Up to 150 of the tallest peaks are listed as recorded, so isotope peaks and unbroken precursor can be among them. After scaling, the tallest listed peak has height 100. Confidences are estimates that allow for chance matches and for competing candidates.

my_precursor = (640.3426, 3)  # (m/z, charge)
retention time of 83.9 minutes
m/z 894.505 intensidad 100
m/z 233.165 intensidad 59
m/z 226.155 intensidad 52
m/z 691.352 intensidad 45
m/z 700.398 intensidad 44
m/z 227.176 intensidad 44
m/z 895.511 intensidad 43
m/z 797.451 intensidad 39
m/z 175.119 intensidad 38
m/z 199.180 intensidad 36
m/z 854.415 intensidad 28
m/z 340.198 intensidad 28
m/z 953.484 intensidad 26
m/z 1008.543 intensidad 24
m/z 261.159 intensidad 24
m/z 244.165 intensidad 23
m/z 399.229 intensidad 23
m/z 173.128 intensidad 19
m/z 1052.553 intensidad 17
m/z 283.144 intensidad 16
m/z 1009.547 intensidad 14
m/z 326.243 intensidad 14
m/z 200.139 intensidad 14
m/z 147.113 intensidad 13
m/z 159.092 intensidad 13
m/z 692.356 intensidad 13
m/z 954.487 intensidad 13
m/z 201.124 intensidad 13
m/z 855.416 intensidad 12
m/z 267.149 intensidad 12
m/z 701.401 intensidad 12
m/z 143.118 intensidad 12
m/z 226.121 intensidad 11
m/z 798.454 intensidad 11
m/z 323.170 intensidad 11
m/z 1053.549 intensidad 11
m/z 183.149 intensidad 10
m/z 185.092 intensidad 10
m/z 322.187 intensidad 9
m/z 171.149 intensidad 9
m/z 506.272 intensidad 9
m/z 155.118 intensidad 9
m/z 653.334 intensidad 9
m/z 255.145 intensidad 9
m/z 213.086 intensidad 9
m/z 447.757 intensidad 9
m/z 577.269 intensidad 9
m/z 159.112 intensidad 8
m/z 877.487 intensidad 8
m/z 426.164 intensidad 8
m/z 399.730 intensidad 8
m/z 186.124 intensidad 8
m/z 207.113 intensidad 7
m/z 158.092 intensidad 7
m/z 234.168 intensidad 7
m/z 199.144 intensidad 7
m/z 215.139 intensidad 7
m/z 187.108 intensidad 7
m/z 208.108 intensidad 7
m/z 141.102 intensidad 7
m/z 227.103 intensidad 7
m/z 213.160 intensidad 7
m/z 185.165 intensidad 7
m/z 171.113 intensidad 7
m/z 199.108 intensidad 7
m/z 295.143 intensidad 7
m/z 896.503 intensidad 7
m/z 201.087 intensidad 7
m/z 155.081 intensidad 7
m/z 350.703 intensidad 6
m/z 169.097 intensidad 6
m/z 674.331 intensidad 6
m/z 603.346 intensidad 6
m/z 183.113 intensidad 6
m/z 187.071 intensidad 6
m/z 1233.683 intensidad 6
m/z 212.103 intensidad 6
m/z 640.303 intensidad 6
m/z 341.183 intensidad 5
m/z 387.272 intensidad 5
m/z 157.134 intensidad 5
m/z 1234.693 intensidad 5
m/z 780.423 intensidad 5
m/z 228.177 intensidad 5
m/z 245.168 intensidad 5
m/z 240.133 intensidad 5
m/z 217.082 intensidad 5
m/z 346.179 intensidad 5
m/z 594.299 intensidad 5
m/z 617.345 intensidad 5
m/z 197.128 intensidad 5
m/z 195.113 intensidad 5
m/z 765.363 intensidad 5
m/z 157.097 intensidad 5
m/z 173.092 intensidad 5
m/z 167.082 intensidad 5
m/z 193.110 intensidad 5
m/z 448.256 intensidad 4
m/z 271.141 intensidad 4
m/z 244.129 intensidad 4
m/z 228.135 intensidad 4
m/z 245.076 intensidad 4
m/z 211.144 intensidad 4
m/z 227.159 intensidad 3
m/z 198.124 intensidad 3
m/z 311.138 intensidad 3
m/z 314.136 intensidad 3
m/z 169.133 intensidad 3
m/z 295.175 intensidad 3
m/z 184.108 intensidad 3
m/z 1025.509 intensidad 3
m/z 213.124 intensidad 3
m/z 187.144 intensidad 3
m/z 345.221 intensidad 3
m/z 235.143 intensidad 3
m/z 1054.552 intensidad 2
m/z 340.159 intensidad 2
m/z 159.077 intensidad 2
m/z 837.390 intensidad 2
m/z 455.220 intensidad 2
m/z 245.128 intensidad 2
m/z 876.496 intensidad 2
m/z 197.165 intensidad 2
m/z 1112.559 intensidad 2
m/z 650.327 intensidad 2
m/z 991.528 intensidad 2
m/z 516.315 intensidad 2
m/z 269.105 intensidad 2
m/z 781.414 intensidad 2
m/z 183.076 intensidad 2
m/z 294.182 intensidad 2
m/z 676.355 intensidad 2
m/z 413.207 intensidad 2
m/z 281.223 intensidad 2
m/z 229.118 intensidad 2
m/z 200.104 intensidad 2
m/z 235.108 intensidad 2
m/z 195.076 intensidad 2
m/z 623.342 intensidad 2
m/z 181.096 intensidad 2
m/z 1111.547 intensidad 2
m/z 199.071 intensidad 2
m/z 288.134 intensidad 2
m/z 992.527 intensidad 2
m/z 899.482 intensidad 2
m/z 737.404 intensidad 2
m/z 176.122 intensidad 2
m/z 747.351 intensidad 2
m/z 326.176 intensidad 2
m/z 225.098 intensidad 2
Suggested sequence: IFFYDPKNPPPSEVLR
Confidence: 0.99
Modified residues: none | Theoretical neutral mass: 1917.9989 Da | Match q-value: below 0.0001 | From protein: Paraoxonase (PON1, F7DTV1) | Location: 324-339 | Observed mass: 1918.006 Da | Order not shown by the fragments: I1-F2, F3-D5, P6-K7, V14-L15
Peak annotations:
158.092 → y1-NH3+
175.119 → y1+
176.122 → y1+ M+1
233.165 → a2+
234.168 → a2+ M+1
261.159 → b2+
314.136 → internal PSE
340.198 → internal PKN
341.183 → internal DPK
350.703 → y6++
387.272 → y3+
399.229 → y7++
399.730 → y7++ M+1
426.164 → internal FYD
447.757 → y8++
448.256 → y8++ M+1
516.315 → y4+
603.346 → y5+
617.345 → y11++
623.342 → internal PPSEVL
650.327 → b11-NH3++
700.398 → y6+
701.401 → y6+ M+1
765.363 → b6-H2O+
780.423 → y7-NH3+
797.451 → y7+
798.454 → y7+ M+1
876.496 → y8-H2O+
894.505 → y8+
895.511 → y8+ M+1
991.528 → y9-NH3+
992.527 → y9-NH3+ M+1
1008.543 → y9+
1009.547 → y9+ M+1
1025.509 → b8+

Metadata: The sample was prepared from Equus caballus. Cleaved with trypsin. Precursor fragmentation: HCD.